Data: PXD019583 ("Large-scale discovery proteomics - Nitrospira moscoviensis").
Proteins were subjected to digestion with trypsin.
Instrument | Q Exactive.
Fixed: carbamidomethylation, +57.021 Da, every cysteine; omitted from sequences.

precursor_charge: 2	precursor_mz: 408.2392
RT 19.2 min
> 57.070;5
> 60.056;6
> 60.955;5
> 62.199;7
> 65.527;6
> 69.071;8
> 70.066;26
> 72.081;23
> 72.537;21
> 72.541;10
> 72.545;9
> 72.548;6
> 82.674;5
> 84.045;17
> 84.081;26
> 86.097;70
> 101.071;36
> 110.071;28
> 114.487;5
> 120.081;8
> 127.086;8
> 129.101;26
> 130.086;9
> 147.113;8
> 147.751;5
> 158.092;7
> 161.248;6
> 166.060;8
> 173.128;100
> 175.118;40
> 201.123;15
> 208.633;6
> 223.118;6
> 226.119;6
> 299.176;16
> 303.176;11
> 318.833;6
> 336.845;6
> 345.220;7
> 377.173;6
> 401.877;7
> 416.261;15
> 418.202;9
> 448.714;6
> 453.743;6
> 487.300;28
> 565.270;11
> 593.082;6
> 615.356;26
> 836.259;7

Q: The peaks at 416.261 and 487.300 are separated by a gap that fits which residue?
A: They sit 71.039 apart, and that matches alanine (A) (residue mass 71.037).

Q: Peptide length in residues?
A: 8 residues long.

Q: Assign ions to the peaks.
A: y1 +R at 175.118, y3 +GL at 345.220, y4 +A at 416.261, y4++ at 208.633, y5 +A at 487.300, y6 +Q at 615.356, b2 +SL at 201.123, y1-NH3 at 158.092, a2 at 173.128, immonium Q-NH3 at 84.045, immonium L/I at 86.097, immonium Q at 101.071

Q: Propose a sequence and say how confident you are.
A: SLQAAGLR
Match confidence: very strong, 99%